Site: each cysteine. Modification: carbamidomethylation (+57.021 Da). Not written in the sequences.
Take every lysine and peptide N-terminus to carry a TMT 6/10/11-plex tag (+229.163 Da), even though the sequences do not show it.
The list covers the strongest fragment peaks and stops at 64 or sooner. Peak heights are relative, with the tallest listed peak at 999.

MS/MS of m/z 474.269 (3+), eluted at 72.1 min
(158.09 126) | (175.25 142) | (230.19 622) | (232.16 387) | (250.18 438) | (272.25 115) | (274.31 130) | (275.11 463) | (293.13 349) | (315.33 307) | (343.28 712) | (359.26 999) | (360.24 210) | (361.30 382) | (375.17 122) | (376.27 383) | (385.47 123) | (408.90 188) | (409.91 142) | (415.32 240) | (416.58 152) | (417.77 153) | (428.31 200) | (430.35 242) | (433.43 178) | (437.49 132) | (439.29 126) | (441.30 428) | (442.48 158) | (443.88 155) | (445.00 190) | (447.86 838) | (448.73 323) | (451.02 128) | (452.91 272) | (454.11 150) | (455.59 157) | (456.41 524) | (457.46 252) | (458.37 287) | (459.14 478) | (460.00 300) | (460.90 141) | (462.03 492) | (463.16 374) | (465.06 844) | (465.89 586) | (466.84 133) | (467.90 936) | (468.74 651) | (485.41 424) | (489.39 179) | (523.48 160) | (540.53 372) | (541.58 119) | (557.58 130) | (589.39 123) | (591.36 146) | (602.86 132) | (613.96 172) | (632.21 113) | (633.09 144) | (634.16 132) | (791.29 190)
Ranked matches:
  ETEDIDLK - 95%
Mods: only the fixed ones; Chemical formula: C56[13C]8H107N11[15N]2O22; Explained intensity: 9%; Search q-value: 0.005; From protein: Disks large homolog 5 (DLG5, Q8TDM6); Protein positions: 626-633; Taxon: Homo sapiens; Observed mass: 1419.785 Da
Assignments:
359.26 → b1 or y4++
376.27 → y1
489.39 → y2
589.39 → b3

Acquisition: This sample is of Homo sapiens origin. Sample details: material: GFP-trap pulldown from cultured cells; treatment: GFP-trap pull-down; method: TMT 10plex, high-pH fractionated, SPS-MS3, Proteome Discoverer result file. Cleavage enzyme: trypsin. The fragmentation method was CID. Fragments were measured at unit resolution, so match them within 0.5 m/z.